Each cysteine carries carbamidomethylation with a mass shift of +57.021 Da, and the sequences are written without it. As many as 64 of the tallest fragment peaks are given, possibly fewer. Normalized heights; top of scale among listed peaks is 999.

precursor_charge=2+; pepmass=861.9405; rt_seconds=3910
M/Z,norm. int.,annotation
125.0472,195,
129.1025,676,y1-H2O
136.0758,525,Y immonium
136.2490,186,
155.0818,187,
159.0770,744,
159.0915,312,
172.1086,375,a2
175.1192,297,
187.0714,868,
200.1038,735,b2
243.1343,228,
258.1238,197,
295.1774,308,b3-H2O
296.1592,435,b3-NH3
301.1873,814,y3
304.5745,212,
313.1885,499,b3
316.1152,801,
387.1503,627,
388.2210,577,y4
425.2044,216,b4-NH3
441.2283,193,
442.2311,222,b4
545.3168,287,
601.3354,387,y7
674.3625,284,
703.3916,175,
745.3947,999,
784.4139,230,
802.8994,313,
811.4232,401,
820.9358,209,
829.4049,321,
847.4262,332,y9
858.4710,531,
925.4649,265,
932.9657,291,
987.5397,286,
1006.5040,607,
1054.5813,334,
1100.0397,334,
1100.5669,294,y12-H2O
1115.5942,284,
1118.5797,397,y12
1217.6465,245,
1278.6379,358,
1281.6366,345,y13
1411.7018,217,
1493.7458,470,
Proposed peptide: QAIEYGTLM[+15.9949]VGGVSPGK
Reliability: confident
Not ruled out: none close
Mods: oxidation on M9 | Elemental formula: C75H123N19O25S | Monoisotopic mass: 1721.8658 Da | Error: +0.4 ppm | Explained intensity: 36% | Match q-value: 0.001

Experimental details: The protease used was trypsin. Mass spectrometer used: Q Exactive HF.